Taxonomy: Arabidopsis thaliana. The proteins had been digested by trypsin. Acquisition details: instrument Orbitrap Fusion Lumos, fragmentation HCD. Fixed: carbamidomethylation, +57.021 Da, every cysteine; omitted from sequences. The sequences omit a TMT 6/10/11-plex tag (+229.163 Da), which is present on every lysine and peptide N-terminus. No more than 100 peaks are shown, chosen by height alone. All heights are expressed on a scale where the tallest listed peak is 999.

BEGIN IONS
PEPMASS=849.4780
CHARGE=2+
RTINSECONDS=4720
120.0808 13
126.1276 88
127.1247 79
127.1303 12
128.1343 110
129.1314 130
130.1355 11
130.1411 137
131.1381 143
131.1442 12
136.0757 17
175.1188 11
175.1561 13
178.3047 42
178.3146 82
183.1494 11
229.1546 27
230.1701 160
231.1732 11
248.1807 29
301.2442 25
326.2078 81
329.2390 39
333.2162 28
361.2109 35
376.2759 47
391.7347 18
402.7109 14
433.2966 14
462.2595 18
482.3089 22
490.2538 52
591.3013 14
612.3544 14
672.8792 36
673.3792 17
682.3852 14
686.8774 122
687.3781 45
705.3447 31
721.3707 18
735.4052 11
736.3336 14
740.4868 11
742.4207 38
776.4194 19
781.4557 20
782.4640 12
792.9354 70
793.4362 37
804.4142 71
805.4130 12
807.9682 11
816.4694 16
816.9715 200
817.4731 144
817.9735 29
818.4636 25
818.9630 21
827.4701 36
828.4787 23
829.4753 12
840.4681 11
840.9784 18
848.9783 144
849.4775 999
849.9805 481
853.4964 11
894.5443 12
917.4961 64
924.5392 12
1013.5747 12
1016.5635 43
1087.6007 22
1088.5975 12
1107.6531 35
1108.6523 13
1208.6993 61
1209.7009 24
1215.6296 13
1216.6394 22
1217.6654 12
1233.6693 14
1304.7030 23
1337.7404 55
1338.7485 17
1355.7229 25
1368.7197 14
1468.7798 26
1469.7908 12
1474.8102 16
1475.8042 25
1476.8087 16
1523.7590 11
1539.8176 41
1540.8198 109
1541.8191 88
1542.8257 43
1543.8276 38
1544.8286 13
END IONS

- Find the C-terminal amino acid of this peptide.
  Leucine or isoleucine, written L/I.

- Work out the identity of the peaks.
  precursor++ 849.4775
precursor++ isotope 849.9805
tag ion 230.1701
reporter 131.1381
reporter 130.1411
reporter 129.1314
b11++ 686.8774
reporter 128.1343
reporter 126.1276
y3+ 326.2078
reporter 127.1247
b6+ 804.4142
b7+ 917.4961
y12+ 1208.6993
y13+ 1337.7404
b2+ 490.2538
b11++ isotope 687.3781
b8+ 1016.5635
y11+ 1107.6531
b1+ 361.2109
b5+ 705.3447
a1+ 333.2162
y2+ 229.1546
b11-NH3+ 1355.7229
y12+ isotope 1209.7009
y4+ 482.3089
b9+ 1087.6007
b10+ 1216.6394
y7+ 781.4557
a6+ 776.4194
a2+ 462.2595
y13+ isotope 1338.7485
y6+ 682.3852
b3+ 591.3013
y11+ isotope 1108.6523
b6+ isotope 805.4130
y7+ isotope 782.4640
reporter 127.1303
b9+ isotope 1088.5975
reporter 131.1442
y8+ 894.5443
tag ion isotope 231.1732
b12++ 735.4052
precursor-H2O++ 840.4681
reporter 130.1355

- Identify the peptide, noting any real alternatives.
  METGGVLVAERPPL (prob. 0.99)

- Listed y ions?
  y2, y3, y4, y6, y7, y8, y11, y12 and y13.